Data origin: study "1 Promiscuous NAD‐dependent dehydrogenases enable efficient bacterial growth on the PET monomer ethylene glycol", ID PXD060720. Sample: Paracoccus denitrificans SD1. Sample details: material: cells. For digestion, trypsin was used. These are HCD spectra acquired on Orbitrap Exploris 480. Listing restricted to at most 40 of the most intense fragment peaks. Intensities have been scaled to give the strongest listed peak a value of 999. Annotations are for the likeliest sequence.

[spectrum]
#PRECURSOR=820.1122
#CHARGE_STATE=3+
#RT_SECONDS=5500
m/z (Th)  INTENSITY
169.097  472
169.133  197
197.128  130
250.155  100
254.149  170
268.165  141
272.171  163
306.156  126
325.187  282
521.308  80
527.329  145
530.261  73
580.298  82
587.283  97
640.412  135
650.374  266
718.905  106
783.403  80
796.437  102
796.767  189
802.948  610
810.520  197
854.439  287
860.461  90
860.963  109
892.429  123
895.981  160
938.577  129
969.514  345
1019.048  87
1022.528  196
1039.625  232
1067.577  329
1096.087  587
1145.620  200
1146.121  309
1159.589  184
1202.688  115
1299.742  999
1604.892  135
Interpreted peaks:
b2	169.10
internal PV-CO	169.13
internal PV	197.13
b3-H2O	250.16
internal PVG	254.15
b3	268.17
y2	272.17
internal PAH	306.16
b4	325.19
b6	521.31
y5	527.33
internal PVFAD	530.26
b12++	580.30
y6	640.41
y12++	650.37
y13++	718.91
y23+++	796.44
y23+++ isotope	796.77
y15++	802.95
y8	810.52
b9	854.44
y16++	860.46
y16++ isotope	860.96
y17++	895.98
y9	938.58
y18++	969.51
y19++	1019.05
b11	1022.53
y10	1039.63
y20++	1067.58
y21++	1096.09
y22++	1145.62
y22++ isotope	1146.12
b12	1159.59
y11	1202.69
y12	1299.74
y15	1604.89
Peptide: APVGPVFADPAHPYTQGLLAAIPR, probability 0.99
Modifications: none
Chemical formula: C115H176N30O30
Theoretical neutral mass: 2457.3169 Da
Precursor error: -0.9 ppm
Bond coverage: 18 of 23
Organism: Paracoccus denitrificans
Neutral mass: 2457.315 Da